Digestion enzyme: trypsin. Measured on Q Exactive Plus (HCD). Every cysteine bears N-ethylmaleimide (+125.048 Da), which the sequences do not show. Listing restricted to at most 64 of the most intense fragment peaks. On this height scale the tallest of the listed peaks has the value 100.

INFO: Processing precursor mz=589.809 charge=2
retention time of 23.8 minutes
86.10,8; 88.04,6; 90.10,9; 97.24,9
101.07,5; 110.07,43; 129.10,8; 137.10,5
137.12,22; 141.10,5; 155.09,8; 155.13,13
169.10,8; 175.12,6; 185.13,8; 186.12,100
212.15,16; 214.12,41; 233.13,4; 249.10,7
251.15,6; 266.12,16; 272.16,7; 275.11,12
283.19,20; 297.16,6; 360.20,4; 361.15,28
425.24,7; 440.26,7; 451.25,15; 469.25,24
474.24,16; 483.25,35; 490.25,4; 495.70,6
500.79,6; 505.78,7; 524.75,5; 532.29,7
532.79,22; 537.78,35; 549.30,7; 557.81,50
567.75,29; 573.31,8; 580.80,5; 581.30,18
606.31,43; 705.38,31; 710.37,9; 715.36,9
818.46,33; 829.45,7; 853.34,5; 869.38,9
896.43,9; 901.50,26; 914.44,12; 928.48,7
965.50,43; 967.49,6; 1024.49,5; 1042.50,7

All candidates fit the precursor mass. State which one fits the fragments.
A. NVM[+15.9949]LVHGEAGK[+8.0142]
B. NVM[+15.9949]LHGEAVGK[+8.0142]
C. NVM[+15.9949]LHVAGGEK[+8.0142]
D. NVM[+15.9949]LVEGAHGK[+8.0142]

A, sequence NVM[+15.9949]LVHGEAGK[+8.0142]. Count the b and y ions that match: 17 for A, 11 for B, 12 for C and 13 for D.

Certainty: secure, 99%
Explained peaks: 155.13 y1 +K[+8.0142], 212.15 y2 +G, 283.19 y3 +A, 469.25 y5 +GE, 606.31 y6 +H, 705.38 y7 +V, 818.46 y8 +L, 965.50 y9 +M[+15.9949], 483.25 y9^2, 532.79 y10^2 +V, 214.12 b2 +NV, 361.15 b3 +M[+15.9949], 474.24 b4 +L, 573.31 b5 +V, 710.37 b6 +H, 896.43 b8 +GE, 1024.49 b10 +AG, 137.12 y1-H2O, 901.50 y9-CH4SO, 451.25 y9-CH4SO^2, 500.79 y10-CH4SO^2, 297.16 b3-CH4SO, 186.12 a2, 557.81 precursor-CH4SO^2, 580.80 precursor-H2O^2, 581.30 precursor-NH3^2, 360.20 internal-VM[+15.9949]L, 86.10 immonium L/I, 110.07 immonium H